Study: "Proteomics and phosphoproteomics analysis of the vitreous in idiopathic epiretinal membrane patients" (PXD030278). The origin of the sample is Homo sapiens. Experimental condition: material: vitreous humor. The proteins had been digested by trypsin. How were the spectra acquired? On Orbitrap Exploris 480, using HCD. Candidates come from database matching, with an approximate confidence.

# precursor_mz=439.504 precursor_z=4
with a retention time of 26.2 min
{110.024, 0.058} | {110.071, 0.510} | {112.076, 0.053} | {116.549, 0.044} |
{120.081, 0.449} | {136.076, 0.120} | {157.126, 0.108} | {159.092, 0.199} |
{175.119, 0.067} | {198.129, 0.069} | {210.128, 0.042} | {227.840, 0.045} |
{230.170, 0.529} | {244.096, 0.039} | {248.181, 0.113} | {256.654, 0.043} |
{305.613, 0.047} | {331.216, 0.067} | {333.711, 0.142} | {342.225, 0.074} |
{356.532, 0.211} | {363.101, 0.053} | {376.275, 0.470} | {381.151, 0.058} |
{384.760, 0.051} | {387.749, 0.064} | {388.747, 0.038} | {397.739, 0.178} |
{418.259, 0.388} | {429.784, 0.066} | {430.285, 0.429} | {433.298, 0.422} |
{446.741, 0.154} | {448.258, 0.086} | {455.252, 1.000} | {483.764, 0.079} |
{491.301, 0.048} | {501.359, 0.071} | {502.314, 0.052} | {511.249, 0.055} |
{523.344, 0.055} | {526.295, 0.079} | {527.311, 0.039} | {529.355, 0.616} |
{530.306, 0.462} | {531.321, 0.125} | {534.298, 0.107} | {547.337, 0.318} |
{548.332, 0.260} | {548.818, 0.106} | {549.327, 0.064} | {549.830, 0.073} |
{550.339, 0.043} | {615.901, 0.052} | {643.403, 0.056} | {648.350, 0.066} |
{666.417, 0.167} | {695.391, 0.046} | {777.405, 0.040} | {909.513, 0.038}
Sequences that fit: {"(+229.16)-TVVHQDWLNGK(+229.16)": 0.99}
Modified residues: a TMT 6/10/11-plex tag on the N-terminus and a TMT 6/10/11-plex tag on K11
Chemical formula: C74[13C]8H129N19[15N]2O21
Calculated mass: 1753.9881 Da
Intensity explained: 61%
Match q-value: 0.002
Protein: Immunoglobulin heavy constant gamma 2 (IGHG2, P01859)
Protein positions: 186-196
Measured neutral mass: 1753.987 Da
Peak labels: 376.275 y1 | 433.298 y2 | 547.337 y3 | 331.216 b1 | 430.285 b2 | 529.355 b3 | 666.417 b4 | 333.711 b4++ | 397.739 b5++ | 909.513 b6 | 455.252 b6++ | 530.306 y3-NH3 | 643.403 y4-NH3 | 446.741 b6-NH3++ | 501.359 a3 | 381.151 internal HQD | 110.071 imm(H) | 159.092 imm(W) | 230.170 whole tag